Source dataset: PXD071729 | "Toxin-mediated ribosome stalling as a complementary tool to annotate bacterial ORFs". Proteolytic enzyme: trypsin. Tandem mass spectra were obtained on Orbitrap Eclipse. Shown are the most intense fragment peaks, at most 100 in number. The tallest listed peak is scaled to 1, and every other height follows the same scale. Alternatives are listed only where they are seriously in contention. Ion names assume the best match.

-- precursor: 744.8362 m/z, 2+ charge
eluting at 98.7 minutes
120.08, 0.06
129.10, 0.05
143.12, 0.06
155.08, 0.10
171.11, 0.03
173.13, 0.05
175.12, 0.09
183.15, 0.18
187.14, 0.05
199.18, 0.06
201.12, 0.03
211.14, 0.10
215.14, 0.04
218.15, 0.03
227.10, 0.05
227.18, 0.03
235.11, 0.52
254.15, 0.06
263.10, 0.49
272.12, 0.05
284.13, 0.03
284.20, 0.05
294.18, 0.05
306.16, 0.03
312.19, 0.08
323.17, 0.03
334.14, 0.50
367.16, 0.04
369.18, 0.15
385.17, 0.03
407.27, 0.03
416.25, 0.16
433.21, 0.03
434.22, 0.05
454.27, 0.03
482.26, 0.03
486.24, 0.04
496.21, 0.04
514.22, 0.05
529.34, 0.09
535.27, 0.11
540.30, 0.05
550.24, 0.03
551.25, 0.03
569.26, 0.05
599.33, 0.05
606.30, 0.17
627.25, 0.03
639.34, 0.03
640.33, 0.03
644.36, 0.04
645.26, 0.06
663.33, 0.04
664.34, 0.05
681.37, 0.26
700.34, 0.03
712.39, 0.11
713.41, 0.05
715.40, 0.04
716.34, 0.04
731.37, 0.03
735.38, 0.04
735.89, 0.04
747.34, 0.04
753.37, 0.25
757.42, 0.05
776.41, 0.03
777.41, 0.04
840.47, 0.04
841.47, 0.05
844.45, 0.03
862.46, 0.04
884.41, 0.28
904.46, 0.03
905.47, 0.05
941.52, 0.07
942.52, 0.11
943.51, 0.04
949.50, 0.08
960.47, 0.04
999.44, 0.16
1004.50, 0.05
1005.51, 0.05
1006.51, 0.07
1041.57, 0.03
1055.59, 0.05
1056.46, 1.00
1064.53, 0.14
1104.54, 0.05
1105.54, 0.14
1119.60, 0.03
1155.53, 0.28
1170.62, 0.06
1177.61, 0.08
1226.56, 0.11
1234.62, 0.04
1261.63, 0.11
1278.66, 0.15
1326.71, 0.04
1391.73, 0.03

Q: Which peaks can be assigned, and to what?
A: y1 175.12; y2 306.16; y3 434.22; y4 535.27; y5 606.30; y6 753.37; y7 884.41; y8 999.44; y9 1056.46; y10 1155.53; y11 1226.56; b2 263.10; b3 334.14; b4 433.21; y10-H2O^2 569.26; a2 235.11; internal AV-CO 143.12; internal AV 171.11; internal VGD 272.12; Imm-F 120.08

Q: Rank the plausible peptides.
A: DFAVGDMFATQMR (near certain)

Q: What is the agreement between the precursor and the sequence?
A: Calculated m/z: 744.8341; error: +2.8 ppm.